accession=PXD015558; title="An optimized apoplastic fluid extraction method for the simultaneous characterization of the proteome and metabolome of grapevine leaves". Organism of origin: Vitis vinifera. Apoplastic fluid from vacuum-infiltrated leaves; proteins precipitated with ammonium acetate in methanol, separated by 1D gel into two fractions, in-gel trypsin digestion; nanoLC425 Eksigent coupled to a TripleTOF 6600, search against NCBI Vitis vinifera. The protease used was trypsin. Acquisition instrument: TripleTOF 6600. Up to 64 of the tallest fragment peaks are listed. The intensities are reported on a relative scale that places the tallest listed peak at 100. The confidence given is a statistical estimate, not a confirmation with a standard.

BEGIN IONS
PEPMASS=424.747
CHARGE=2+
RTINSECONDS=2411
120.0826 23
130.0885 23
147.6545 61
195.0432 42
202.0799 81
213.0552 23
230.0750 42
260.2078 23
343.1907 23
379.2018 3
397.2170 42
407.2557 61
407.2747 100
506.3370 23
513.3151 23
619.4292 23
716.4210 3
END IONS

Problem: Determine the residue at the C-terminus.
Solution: K (lysine).

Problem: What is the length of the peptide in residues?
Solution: Its length is 7 residues.

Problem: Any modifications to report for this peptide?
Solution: No reportable modification.

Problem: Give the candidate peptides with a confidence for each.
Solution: DNLVFLK 98%

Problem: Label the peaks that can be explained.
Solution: y3 at 407.2747, y4 at 506.3370, y5 at 619.4292, b2 at 230.0750, y1-NH3 at 130.0885, y6-NH3 at 716.4210, b2-NH3 at 213.0552, a2 at 202.0799, immonium F at 120.0826